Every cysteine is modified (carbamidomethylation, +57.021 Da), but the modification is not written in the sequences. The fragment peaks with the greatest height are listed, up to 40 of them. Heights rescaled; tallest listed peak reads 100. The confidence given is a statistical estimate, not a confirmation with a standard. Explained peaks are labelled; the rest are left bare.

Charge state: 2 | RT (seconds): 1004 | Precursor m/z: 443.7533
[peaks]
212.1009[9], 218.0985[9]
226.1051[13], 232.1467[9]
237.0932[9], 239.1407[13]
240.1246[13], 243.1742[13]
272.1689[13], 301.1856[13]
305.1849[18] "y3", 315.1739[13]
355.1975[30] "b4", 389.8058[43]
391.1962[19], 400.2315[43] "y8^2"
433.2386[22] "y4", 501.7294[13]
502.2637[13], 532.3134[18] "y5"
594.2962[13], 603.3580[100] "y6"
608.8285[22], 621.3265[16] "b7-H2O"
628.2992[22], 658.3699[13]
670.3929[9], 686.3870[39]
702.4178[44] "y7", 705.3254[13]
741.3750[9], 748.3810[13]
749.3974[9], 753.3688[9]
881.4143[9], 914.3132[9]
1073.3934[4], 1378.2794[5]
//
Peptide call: SPVAVQGTK, probability 0.99
Elemental formula: C38H67N11O13
Theoretical neutral mass: 885.4920 Da
Precursor mass error: +0.1 ppm
Measured neutral mass: 885.492 Da
Stretches of unproven order: G7-K9

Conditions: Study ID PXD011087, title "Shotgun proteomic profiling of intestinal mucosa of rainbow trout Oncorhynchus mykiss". Sample organism: Oncorhynchus mykiss. Posterior intestinal mucosa scraped, pooled from 3 fish, lysed in urea/thiourea/CHAPS buffer, FASP digestion with trypsin/Lys-C, iRT peptides spiked; microflow C18 LC on TripleTOF 5600+, information-dependent acquisition (Top-40) for library, SWATH for quantification. Experimental condition: material: posterior intestinal mucosa; treatment: Yersinia ruckeri biotype 1 (CSF007-82) bath exposure; time: 3 days post exposure; extract: FASP tryptic digest. Proteins were proteolysed with trypsin. Recorded on TripleTOF 5600.